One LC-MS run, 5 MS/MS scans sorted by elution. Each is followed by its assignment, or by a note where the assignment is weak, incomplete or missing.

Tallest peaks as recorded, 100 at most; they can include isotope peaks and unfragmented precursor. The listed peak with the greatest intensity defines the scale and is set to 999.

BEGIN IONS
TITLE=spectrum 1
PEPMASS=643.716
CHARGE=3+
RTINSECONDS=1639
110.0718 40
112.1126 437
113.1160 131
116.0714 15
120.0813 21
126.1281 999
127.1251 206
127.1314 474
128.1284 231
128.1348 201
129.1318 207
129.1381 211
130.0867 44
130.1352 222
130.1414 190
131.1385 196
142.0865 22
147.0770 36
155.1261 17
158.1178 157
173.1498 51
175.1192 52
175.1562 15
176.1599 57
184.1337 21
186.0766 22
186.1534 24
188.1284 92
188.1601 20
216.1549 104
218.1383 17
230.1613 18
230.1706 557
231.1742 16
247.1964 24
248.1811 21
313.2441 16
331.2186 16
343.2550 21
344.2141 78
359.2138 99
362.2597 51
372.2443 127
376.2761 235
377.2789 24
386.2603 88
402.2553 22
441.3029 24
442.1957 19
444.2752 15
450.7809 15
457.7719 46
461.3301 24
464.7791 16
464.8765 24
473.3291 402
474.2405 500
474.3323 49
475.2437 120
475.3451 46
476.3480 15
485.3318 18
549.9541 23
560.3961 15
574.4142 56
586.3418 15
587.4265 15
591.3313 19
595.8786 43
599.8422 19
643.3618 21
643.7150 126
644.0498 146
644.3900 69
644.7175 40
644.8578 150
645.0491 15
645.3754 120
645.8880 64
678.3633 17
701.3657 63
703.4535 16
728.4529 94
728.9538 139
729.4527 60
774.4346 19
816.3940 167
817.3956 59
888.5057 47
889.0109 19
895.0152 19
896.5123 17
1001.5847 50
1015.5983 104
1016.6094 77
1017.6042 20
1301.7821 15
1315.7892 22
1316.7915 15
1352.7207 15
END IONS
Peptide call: [TMT6plex]-EDPK[TMT6plex]PSQDVVK[TMT6plex]
Estimated confidence: moderate, 75%
Explained peaks: 126.1281 [reporter], 230.1706 [tag ion], 474.2405 [b2], 127.1314 [reporter], 376.2761 [y1], 128.1284 [reporter], 130.1352 [reporter], 129.1381 [reporter], 129.1318 [reporter], 127.1251 [reporter], 128.1348 [reporter], 131.1385 [reporter], 130.1414 [reporter], 644.0498 [precursor 3+ isotope], 728.9538 [y9 2+ isotope], 643.7150 [precursor 3+], 475.2437 [b2 isotope], 359.2138 [b1], 728.4529 [y9 2+], 644.3900 [precursor 3+ 2nd isotope], 729.4527 [y9 2+ 2nd isotope], 574.4142 [y3], 1001.5847 [y7], 475.3451 [y2], 377.2789 [y1 isotope], 678.3633 [b8 2+], 231.1742 [tag ion isotope], 464.7791 [b4 2+], 331.2186 [a1], 476.3480 [y2 isotope]

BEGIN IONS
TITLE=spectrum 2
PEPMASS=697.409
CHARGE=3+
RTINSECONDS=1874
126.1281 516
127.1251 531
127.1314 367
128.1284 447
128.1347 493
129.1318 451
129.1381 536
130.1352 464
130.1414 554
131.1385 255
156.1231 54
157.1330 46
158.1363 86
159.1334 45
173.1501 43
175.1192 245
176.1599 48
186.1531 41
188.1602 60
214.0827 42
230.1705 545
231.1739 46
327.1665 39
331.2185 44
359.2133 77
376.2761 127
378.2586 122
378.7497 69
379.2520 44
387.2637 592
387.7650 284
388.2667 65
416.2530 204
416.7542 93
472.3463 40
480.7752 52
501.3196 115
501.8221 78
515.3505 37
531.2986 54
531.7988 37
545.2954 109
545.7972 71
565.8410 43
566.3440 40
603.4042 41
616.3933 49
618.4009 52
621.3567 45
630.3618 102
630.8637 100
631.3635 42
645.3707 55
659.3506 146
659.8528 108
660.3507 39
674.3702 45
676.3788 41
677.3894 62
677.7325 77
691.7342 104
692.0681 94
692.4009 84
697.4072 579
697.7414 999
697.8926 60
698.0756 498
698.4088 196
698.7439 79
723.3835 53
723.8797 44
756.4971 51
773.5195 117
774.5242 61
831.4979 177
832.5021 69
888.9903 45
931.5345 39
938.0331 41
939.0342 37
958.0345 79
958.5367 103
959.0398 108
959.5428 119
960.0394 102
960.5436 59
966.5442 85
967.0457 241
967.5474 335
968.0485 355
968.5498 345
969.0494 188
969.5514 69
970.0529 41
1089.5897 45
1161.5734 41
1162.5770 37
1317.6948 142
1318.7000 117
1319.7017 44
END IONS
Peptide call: unassigned

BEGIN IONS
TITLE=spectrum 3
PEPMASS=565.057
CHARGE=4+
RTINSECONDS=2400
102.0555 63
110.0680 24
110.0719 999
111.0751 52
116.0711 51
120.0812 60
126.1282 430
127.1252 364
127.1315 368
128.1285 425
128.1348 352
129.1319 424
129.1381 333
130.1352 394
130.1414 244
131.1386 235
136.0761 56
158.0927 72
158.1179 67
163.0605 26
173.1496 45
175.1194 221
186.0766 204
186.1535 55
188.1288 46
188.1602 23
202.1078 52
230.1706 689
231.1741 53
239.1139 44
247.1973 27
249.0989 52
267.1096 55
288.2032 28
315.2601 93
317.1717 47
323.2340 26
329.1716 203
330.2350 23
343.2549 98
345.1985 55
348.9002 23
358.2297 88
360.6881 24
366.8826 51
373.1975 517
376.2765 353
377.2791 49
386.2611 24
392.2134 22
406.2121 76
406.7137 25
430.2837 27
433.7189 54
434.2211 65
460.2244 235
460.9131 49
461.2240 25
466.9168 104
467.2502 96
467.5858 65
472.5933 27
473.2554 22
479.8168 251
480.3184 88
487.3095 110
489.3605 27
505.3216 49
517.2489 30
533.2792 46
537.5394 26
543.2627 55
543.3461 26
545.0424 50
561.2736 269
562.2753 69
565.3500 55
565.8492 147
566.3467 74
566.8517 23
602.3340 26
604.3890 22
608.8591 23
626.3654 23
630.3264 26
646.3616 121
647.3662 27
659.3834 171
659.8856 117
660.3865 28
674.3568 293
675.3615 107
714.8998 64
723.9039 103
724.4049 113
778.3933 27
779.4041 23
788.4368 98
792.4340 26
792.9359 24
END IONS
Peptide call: [TMT6plex]-DDTLHETE[Methyl]DVK[TMT6plex]E[Methyl]AIR
Estimated confidence: moderate, 75%
Alternatives: [TMT6plex]-DDTLHETED[Methyl]VK[TMT6plex]E[Methyl]AIR (very weak, 15%)
The fragments leave the site open.
Explained peaks for the first candidate: 110.0719 [Imm-H], 230.1706 [tag ion], 126.1282 [reporter], 128.1285 [reporter], 129.1319 [reporter], 130.1352 [reporter], 127.1315 [reporter], 127.1252 [reporter], 128.1348 [reporter], 129.1381 [reporter], 674.3568 [b4], 561.2736 [b3], 479.8168 [y6 2+], 130.1414 [reporter], 460.2244 [b2], 131.1386 [reporter], 175.1194 [y1], 659.3834 [y9 2+], 646.3616 [a4], 659.8856 [y9 2+ isotope], 724.4049 [y10 2+ isotope], 675.3615 [b4 isotope], 723.9039 [y10 2+], 480.3184 [y6 2+ isotope], 406.2121 [b5 2+], 158.0927 [y1-NH3], 562.2753 [b3 isotope], 714.8998 [y10-H2O 2+], 102.0555 [Imm-E], 345.1985 [b1], 543.2627 [b3-H2O], 231.1741 [tag ion isotope], 111.0751 [Imm-H isotope], 533.2792 [a3], 660.3865 [y9 2+ 2nd isotope], 288.2032 [y2], 647.3662 [a4 isotope], 430.2837 [y5 2+], 792.4340 [y11 2+], 461.2240 [b2 isotope], 406.7137 [b5 2+ isotope], 792.9359 [y11 2+ isotope], 608.8591 [y8 2+]

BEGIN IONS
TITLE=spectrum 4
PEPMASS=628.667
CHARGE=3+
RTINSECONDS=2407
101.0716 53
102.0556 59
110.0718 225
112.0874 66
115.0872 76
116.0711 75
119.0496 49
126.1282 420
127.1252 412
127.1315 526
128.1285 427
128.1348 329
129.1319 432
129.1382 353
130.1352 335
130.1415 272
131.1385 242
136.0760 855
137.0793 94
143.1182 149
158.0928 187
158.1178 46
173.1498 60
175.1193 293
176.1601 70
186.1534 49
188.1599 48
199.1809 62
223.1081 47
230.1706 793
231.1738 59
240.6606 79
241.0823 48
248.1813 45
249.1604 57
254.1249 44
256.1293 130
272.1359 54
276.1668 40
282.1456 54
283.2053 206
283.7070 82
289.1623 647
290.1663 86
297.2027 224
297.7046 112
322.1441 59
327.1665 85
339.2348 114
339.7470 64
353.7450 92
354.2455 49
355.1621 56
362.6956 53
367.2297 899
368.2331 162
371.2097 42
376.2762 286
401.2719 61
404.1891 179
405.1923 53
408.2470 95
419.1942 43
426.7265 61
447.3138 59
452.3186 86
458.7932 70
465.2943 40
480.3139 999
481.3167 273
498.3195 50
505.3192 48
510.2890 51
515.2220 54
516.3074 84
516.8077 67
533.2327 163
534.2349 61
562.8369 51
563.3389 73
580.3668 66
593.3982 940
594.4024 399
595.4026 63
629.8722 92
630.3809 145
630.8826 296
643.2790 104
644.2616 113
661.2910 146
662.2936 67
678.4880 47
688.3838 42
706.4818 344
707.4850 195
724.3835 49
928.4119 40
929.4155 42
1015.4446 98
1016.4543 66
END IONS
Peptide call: no peptide assigned

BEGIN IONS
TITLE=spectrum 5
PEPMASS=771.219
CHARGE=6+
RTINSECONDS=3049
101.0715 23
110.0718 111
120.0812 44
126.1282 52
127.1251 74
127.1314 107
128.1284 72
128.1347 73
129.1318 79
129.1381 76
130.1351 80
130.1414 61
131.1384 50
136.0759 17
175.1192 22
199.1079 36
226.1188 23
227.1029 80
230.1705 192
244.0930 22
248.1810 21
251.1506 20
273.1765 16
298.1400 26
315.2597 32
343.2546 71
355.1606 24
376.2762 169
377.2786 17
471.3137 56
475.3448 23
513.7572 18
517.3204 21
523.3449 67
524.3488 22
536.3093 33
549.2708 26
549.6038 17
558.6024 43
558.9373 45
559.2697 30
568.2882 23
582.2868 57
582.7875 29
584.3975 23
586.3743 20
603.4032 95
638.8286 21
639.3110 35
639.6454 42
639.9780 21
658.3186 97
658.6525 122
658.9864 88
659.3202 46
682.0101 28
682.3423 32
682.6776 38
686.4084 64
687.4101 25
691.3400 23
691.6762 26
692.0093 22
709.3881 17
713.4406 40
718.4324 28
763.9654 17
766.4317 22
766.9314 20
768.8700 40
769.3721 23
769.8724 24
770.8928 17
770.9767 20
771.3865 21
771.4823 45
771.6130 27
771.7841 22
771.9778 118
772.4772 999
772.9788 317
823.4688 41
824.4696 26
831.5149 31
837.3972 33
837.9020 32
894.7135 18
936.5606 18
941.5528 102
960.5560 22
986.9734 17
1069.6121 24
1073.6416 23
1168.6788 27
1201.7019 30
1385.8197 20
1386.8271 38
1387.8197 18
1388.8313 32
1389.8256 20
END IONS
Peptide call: [TMT6plex]-STVHDQEHIMEHLEGVIDQPEAEM[Oxidation]SPQELQLHYFK[TMT6plex] selected as M+3
Estimated confidence: strong, 95%
Molecular formula: C197[13C]8H314N50[15N]2O65S2 | Calculated mass: 4618.2514 Da
Explained peaks: 230.1705 [tag ion], 376.2762 [y1], 658.6525 [b15 3+ isotope], 110.0718 [Imm-H], 127.1314 [reporter], 658.3186 [b15 3+], 658.9864 [b15 3+ 2nd isotope], 130.1351 [reporter], 129.1318 [reporter], 129.1381 [reporter], 127.1251 [reporter], 128.1347 [reporter], 128.1284 [reporter], 523.3449 [y2], 686.4084 [y3], 130.1414 [reporter], 582.2868 [b8 2+], 126.1282 [reporter], 131.1384 [reporter], 659.3202 [b15 3+ 3rd isotope], 558.9373 [b12 3+ isotope], 120.0812 [Imm-F], 558.6024 [b12 3+], 639.6454 [b14 3+ isotope], 823.4688 [y4], 768.8700 [b11 2+], 639.3110 [b14 3+], 837.3972 [b12 2+], 837.9020 [b12 2+ isotope], 559.2697 [b12 3+ 2nd isotope], 582.7875 [b8 2+ isotope], 298.1400 [internal-PEA], 824.4696 [y4 isotope], 691.6762 [b16 3+ isotope], 687.4101 [y3 isotope], 355.1606 [internal-QPE], 769.8724 [b11 2+ 2nd isotope], 691.3400 [b16 3+], 101.0715 [Imm-Q], 769.3721 [b11 2+ isotope], 766.4317 [y10 2+], 524.3488 [y2 isotope], 692.0093 [b16 3+ 2nd isotope], 517.3204 [b3], 639.9780 [b14 3+ 2nd isotope], 638.8286 [b9 2+], 766.9314 [y10 2+ isotope], 936.5606 [y5], 513.7572 [b7 2+], 986.9734 [b15 2+], 709.3881 [y9-NH3 2+], 377.2786 [y1 isotope], 136.0759 [Imm-Y]

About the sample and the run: Taxonomy: Mus musculus. Sample details: strain: C57BL/6 background; material: tibialis anterior muscle; health: mixed: healthy and Duchenne muscular dystrophy models; time: 16 weeks of age; multiplexed genotypes: wild type, mdx, mdx52 (3 mice each); fraction: IEF fraction 54. Protease for the digest: trypsin. These are HCD spectra acquired on Q Exactive.